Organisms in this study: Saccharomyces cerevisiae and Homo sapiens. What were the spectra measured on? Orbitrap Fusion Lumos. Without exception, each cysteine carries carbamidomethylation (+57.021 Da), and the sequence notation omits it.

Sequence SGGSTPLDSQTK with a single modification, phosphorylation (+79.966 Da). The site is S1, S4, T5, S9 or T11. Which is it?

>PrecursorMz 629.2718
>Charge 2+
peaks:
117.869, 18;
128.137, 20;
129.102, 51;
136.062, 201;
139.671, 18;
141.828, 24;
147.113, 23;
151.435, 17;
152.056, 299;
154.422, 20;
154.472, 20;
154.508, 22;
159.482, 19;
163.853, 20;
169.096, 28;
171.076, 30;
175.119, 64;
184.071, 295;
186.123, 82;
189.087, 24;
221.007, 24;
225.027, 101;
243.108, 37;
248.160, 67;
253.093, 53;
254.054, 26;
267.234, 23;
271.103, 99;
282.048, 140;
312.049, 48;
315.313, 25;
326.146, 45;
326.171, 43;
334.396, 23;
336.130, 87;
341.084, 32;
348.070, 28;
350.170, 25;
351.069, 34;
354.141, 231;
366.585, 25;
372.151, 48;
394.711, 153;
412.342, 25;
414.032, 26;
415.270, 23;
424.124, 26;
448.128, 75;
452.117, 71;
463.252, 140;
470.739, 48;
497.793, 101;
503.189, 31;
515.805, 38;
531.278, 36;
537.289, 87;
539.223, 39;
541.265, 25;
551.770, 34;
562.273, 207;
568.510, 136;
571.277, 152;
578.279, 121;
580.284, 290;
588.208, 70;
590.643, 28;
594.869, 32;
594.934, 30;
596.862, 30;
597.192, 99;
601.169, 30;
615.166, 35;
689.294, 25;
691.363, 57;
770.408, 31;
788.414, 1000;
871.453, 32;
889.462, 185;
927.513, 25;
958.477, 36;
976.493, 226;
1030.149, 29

Localized to S1: S(ph)GGSTPLDSQTK. The site that agrees with b(2) at 225.027, b(3) at 282.048 and y(9) at 976.493 is S1 and not S4. The assignment to S1 agrees with b(3) at 282.048, y(8) at 889.462 and y(9) at 976.493, while the assignment to T5 does not. Compatible with y(7) at 788.414, y(8) at 889.462 and y(9) at 976.493: S1. Not compatible: S9.

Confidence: 0.98
Identified fragments:
129.102: y(1)-H2O
147.113: y(1)
171.076: ST-H2O internal
184.071: b(3)-H3PO4
189.087: ST internal
225.027: b(2)
248.160: y(2)
254.054: a(3)
271.103: b(4)-H3PO4
282.048: b(3)
326.171: PLD internal
351.069: b(4)-H2O
372.151: b(5)-H3PO4
394.711: y(7)²⁺
452.117: b(5)-H2O
463.252: y(4)
541.265: PLDSQ internal
578.279: y(5)
580.284: parent-H3PO4²⁺
691.363: y(6)
770.408: y(7)-H2O
788.414: y(7)
871.453: y(8)-H2O
889.462: y(8)
958.477: y(9)-H2O
976.493: y(9)